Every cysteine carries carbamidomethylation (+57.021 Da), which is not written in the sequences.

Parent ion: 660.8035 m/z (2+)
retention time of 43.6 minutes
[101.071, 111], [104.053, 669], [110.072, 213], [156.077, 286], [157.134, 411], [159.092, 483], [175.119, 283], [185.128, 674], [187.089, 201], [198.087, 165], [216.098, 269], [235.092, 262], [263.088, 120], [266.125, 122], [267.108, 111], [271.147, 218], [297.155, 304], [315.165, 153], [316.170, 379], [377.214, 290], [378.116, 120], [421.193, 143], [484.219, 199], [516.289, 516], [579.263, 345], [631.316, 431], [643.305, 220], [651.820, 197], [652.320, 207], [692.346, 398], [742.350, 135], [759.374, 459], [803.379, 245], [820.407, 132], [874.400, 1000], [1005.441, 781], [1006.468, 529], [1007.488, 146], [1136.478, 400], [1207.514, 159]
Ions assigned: y1 +R 175.119 | y5 516.289 | y6 +D 631.316 | y7 +Q 759.374 | y8 +D 874.400 | y9 +M 1005.441 | y10 +M 1136.478 | y11 +A 1207.514 | b2 +LA 185.128 | b3 +M 316.170 | y7-NH3 742.350 | a2 157.134 | MM-CO internal 235.092 | MM internal 263.088 | MMD internal 378.116 | imm. Q 101.071 | imm. M 104.053
Peptide: LAMMDQDGANVR
Confidence: very strong, 99%
Calculated monoisotopic mass: 1319.5962 Da | Mass error: -2.8 ppm | Matched intensity: 55% | Bond coverage: 8 of 11 | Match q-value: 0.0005 | Order taken from the database: G8-V11

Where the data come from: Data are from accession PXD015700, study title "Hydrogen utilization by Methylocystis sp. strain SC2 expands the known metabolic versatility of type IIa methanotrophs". This sample is of Methylocystis hydrogenophila origin. The sample: strain: SC2; material: cells. The sample was digested using trypsin. The instrument in this experiment was Q Exactive.